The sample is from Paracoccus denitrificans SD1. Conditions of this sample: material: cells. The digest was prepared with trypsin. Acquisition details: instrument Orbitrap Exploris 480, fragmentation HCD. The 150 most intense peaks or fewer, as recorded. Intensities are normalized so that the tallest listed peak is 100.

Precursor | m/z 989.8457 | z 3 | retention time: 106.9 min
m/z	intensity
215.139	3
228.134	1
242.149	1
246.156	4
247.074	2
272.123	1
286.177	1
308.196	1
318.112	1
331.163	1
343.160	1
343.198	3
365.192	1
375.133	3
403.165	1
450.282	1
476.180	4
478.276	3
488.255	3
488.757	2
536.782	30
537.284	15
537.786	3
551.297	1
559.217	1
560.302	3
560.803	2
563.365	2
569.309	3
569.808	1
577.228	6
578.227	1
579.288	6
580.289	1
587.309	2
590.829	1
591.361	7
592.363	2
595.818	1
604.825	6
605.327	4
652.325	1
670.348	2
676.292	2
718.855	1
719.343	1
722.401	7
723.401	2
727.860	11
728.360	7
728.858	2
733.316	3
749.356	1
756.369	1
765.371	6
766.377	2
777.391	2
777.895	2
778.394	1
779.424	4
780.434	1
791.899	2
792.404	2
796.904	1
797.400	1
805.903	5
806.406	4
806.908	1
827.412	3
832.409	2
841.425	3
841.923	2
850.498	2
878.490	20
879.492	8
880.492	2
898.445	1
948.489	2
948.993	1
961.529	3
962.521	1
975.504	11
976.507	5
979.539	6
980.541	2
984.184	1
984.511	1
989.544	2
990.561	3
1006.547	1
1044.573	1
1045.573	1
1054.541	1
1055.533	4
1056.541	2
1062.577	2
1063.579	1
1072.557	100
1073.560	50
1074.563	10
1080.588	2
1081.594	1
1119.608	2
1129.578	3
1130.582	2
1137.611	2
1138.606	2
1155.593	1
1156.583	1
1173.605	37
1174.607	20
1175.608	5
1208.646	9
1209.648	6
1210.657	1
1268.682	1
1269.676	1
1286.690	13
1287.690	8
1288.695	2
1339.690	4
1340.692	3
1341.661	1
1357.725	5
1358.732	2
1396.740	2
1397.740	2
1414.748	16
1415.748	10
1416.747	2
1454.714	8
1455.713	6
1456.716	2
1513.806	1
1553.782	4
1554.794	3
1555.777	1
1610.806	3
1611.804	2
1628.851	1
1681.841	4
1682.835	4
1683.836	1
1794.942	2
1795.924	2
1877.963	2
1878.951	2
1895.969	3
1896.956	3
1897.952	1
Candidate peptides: {"ILNHLMGVTTGAMDVGALTPPLWGFEAR": 0.99}
Calculated mass: 2966.5147 Da
Precursor error: +0.2 ppm
Cleavages seen: 20 of 27
Protein: NADH-quinone oxidoreductase subunit D (nuoD, A1B495)
Position in protein: 127-154
Measured neutral mass: 2966.515 Da
Residues whose order the peaks leave open: I1-H4, P21-L22, G24-E26, A27-R28
Marked peaks: LT internal 215.14 | LN internal 228.13 | GAL internal 242.15 | y2 246.16 | MD internal 247.07 | DVG internal 272.12 | ALT internal 286.18 | PPL internal 308.20 | AMD internal 318.11 | TTGA internal 331.16 | DVGA internal 343.16 | GALT internal 343.20 | LNH internal 365.19 | GAMD internal 375.13 | MDVG internal 403.17 | a4 450.28 | b4 478.28 | y8^2 488.26 | y8^2+i 488.76 | y9^2 536.78 | y9^2+i 537.28 | y9^2+2i 537.79 | PPLWG internal 551.30 | b11-H2O^2 560.30 | b11-H2O^2+i 560.80 | a5 563.37 | b11^2 569.31 | b11^2+i 569.81 | y5 579.29 | y5+i 580.29 | y10^2 587.31 | b5 591.36 | b5+i 592.36 | b12-H2O^2 595.82 | b12^2 604.83 | b12^2+i 605.33 | b13^2 670.35 | b14-H2O^2 718.86 | b14-NH3^2 719.34 | b6 722.40 | b6+i 723.40 | b14^2 727.86 | b14^2+i 728.36 | b14^2+2i 728.86 | y6 765.37 | y6+i 766.38 | b15^2 777.39 | b15^2+i 777.90 | b15^2+2i 778.39 | b7 779.42 | b16-H2O^2 796.90 | b16-H2O^2+i 797.40 | b16^2 805.90 | b16^2+i 806.41 | b16^2+2i 806.91 | b17^2 841.43 | b17^2+i 841.92 | a8 850.50 | b8 878.49 | b8+i 879.49 | b8+2i 880.49 | b19^2 948.49 | b19^2+i 948.99 | b9-H2O 961.53 | y8 975.50 | y8+i 976.51 | b9 979.54 | b9+i 980.54 | y9-H2O 1054.54 | y9-NH3 1055.53 | y9-NH3+i 1056.54 | b10-H2O 1062.58 | b10-H2O+i 1063.58 | y9 1072.56 | y9+i 1073.56 | y9+2i 1074.56 | b10 1080.59 | b10+i 1081.59 | b11 1137.61 | b11+i 1138.61 | y10-H2O 1155.59 | y10-NH3 1156.58 | y10 1173.61 | y10+i 1174.61 | y10+2i 1175.61 | b12 1208.65 | b12+i 1209.65 | b12+2i 1210.66 | y11-H2O 1268.68 | y11-H2O+i 1269.68 | y11 1286.69 | y11+i 1287.69 | y11+2i 1288.70 | b13 1339.69 | b13+i 1340.69 | y12 1357.73 | y12+i 1358.73 | y13-H2O 1396.74 | y13-H2O+i 1397.74 | y13 1414.75 | y13+i 1415.75 | y13+2i 1416.75 | b14 1454.71 | b14+i 1455.71 | b14+2i 1456.72 | y14 1513.81 | b15 1553.78 | b15+i 1554.79 | b16 1610.81 | b16+i 1611.80 | y15 1628.85 | b17 1681.84 | b17+i 1682.84 | b17+2i 1683.84 | b19-H2O 1877.96 | b19-H2O+i 1878.95 | b19 1895.97